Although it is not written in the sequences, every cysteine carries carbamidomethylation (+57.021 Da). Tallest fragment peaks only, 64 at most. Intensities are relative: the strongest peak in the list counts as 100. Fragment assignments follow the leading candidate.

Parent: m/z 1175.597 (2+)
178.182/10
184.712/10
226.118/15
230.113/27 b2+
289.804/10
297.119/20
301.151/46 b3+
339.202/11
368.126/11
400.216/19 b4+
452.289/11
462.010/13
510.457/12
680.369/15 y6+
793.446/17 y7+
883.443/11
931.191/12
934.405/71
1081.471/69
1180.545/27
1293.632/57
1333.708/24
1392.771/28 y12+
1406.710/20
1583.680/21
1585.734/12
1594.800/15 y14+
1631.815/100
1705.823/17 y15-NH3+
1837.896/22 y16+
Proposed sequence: TQAVLDQSDVYTHVLSAFVEK
How sure: 0.90
Theoretical neutral mass: 2349.1852 Da
Matched intensity: 27%
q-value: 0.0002
Source protein: Regulator of MON1-CCZ1 complex (RMC1, Q96DM3)
Residues: 451-471
Organism: Homo sapiens
Neutral mass: 2349.179 Da
Stretches of unproven order: T1-Q2, D6-Q7, S8-D9, V10-V14, S16-K21
Likely also present: TTSGGEWPQILVFPEGTCTNR (2+, m/z 1175.56): y8+ 934.405, y9+ 1081.471, y10+ 1180.545, y11+ 1293.632, y12+ 1406.710, y14+ 1631.815

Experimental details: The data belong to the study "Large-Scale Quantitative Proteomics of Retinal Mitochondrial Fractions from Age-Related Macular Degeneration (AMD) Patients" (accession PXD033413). The sample material stems from Homo sapiens. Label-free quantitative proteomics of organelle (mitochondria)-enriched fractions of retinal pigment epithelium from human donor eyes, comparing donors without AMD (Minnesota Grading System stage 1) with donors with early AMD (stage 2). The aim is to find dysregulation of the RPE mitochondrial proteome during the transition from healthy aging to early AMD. Sample conditions: material: retinal pigment epithelium, organelle-enriched fraction; clinical group: early AMD (Minnesota Grading System stage 2). Protease: trypsin. Run on Orbitrap Fusion Lumos.